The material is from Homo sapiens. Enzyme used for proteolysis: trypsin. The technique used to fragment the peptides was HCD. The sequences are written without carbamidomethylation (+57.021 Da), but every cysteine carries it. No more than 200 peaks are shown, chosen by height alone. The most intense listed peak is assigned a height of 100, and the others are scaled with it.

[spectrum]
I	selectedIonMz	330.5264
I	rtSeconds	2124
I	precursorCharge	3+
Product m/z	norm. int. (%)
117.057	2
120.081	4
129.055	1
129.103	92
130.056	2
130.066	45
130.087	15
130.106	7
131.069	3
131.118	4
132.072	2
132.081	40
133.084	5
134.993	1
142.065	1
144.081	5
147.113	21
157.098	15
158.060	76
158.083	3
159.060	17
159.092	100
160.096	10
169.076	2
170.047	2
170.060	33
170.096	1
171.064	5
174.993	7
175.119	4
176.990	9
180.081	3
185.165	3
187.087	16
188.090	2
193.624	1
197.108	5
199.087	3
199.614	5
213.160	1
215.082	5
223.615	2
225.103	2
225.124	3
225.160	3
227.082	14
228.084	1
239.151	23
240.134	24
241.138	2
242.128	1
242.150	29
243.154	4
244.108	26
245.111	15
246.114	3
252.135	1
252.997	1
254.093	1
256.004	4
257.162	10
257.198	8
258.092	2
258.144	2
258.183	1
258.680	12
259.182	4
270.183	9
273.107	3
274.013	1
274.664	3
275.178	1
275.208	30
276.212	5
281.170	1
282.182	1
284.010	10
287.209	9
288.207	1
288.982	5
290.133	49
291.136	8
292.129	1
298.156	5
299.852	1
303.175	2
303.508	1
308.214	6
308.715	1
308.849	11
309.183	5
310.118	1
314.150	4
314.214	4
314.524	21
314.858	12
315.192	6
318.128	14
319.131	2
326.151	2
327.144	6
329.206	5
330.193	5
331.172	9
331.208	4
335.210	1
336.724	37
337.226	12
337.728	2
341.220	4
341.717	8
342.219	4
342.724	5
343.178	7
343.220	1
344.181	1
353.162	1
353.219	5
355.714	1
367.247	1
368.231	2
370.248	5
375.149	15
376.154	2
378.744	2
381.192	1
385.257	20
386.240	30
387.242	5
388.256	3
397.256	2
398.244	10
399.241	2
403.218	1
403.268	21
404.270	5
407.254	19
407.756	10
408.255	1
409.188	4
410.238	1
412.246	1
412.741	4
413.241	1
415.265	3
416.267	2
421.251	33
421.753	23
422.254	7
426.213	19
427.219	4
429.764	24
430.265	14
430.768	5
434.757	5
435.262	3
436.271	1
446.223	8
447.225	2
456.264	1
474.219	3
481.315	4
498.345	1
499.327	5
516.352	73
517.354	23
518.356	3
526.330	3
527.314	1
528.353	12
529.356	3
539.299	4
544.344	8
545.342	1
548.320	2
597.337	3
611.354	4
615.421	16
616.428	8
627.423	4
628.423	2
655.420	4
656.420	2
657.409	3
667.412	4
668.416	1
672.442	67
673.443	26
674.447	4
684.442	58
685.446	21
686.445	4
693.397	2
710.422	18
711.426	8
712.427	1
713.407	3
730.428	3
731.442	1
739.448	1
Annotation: 147.113: y1 +K | 275.208: y2 +K | 403.268: y3 +Q | 516.352: y4 +L | 258.680: y4++ | 615.421: y5 +V | 308.214: y5++ | 672.442: y6 +G | 336.724: y6++ | 429.764: y7++ +W | 318.128: b2 +MW | 375.149: b3 +G | 474.219: b4 +V | 129.103: y1-H2O | 130.087: y1-NH3 | 257.198: y2-H2O | 258.183: y2-NH3 | 385.257: y3-H2O | 386.240: y3-NH3 | 193.624: y3-NH3++ | 498.345: y4-H2O | 499.327: y4-NH3 | 655.420: y6-NH3 | 421.251: y7-NH3++ | 290.133: a2 | 446.223: a4 | 270.183: internal GVL | 341.220: internal VLQ | 343.178: internal WGV | 370.248: internal LQK | 456.264: internal WGVL | 159.092: Imm-W | 160.096: Imm-W 13C | 259.182: y4++ 13C | 276.212: y2 13C | 291.136: a2 13C | 308.715: y5++ 13C | 319.131: b2 13C | 337.226: y6++ 13C | 337.728: y6++ 13C2 | 344.181: internal WGV 13C | 376.154: b3 13C | 387.242: y3-NH3 13C | 404.270: y3 13C | 421.753: y7-NH3++ 13C | 422.254: y7-NH3++ 13C2 | 430.265: y7++ 13C | 430.768: y7++ 13C2 | 447.225: a4 13C | 517.354: y4 13C | 518.356: y4 13C2 | 616.428: y5 13C | 656.420: y6-NH3 13C | 673.443: y6 13C | 674.447: y6 13C2
Best candidate: MWGVLQKK [confident]
Elemental formula: C46H76N12O10S | Monoisotopic mass: 988.5528 Da | From protein: Zinc finger protein Pegasus (IKZF5, Q9H5V7) | Residues: 178-185 | Taxon: Homo sapiens